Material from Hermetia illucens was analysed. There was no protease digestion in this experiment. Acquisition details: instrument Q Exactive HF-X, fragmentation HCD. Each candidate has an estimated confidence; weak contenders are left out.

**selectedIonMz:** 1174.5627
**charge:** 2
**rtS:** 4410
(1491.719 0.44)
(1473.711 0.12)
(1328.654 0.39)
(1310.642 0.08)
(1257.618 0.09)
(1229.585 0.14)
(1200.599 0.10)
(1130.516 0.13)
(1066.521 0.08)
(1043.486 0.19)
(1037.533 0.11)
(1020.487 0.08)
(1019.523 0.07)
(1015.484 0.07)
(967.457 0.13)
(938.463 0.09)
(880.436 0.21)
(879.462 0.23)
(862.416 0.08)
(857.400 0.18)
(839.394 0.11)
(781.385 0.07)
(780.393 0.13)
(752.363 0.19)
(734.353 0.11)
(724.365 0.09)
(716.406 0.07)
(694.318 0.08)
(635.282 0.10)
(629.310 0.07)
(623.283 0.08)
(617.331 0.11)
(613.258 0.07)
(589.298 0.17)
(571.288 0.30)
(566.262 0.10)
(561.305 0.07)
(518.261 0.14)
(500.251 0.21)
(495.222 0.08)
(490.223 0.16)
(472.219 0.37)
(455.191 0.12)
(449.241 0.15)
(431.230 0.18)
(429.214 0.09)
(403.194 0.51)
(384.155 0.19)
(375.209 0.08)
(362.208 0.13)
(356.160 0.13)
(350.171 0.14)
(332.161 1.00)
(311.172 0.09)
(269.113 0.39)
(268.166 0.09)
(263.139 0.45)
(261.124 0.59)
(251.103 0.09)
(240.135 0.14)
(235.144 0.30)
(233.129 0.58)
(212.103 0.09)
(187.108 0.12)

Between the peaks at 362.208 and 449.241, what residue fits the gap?
Gap of 87.033 observed, consistent with residue mass 87.032 for serine (S).

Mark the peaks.
269.113 = y2 +YS; 857.400 = y8; 263.139 = b2 +VY; 362.208 = b3 +V; 449.241 = b4 +S; 716.406 = b7 +PLG; 879.462 = b8 +Y; 1037.533 = b10 +SA; 1200.599 = b11 +Y; 1257.618 = b12 +G; 1328.654 = b13 +A; 1491.719 = b14 +Y; 251.103 = y2-H2O; 350.171 = y3-H2O; 839.394 = y8-H2O; 1130.516 = y11-H2O; 431.230 = b4-H2O; 1019.523 = b10-H2O; 1310.642 = b13-H2O; 1473.711 = b14-H2O; 235.144 = a2; 268.166 = int(PLG); 332.161 = int(AYP); 455.191 = int(YGAY); 495.222 = int(AYPY); 518.261 = int(PLGYS); 589.298 = int(PLGYSA)

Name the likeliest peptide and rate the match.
{"VYVSPLGYSAYGAYPYAASVYS": "99%"}

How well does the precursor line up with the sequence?
Expected m/z 1174.5597; deviation +2.5 ppm.